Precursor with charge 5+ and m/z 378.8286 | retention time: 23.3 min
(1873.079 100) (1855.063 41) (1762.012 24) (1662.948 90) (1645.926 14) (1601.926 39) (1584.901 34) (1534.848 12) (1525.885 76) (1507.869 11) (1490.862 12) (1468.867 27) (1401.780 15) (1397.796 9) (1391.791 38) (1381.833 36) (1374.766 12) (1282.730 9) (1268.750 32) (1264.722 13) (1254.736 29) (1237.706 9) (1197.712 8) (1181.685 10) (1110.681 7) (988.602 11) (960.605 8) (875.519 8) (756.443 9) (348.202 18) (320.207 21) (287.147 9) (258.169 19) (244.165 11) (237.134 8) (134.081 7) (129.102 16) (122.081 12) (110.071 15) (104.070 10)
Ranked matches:
- KVHGSLARAGKVRGQTPK [90%]
Formula: C81H144N30O22 | Calculated monoisotopic mass: 1889.1071 Da | Backbone bonds with an ion: 8 of 17 | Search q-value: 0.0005 | Observed mass: 1889.107 Da
Peak labels:
(1873.079 100) [unassigned] (1855.063 41) [unassigned] (1762.012 24) [y17] (1662.948 90) [y16] (1645.926 14) [y16-NH3] (1601.926 39) [unassigned] (1584.901 34) [unassigned] (1534.848 12) [unassigned] (1525.885 76) [y15] (1507.869 11) [y15-H2O] (1490.862 12) [unassigned] (1468.867 27) [y14] (1401.780 15) [unassigned] (1397.796 9) [unassigned] (1391.791 38) [unassigned] (1381.833 36) [y13] (1374.766 12) [unassigned] (1282.730 9) [unassigned] (1268.750 32) [y12] (1264.722 13) [unassigned] (1254.736 29) [unassigned] (1237.706 9) [unassigned] (1197.712 8) [y11] (1181.685 10) [unassigned] (1110.681 7) [unassigned] (988.602 11) [unassigned] (960.605 8) [unassigned] (875.519 8) [unassigned] (756.443 9) [unassigned] (348.202 18) [b3-NH3] (320.207 21) [unassigned] (287.147 9) [unassigned] (258.169 19) [unassigned] (244.165 11) [y2] (237.134 8) [VH internal] (134.081 7) [unassigned] (129.102 16) [y1-H2O] (122.081 12) [unassigned] (110.071 15) [imm H] (104.070 10) [unassigned]

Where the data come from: The sample material stems from Bos taurus. A protease was not used on the sample before the peptides were measured.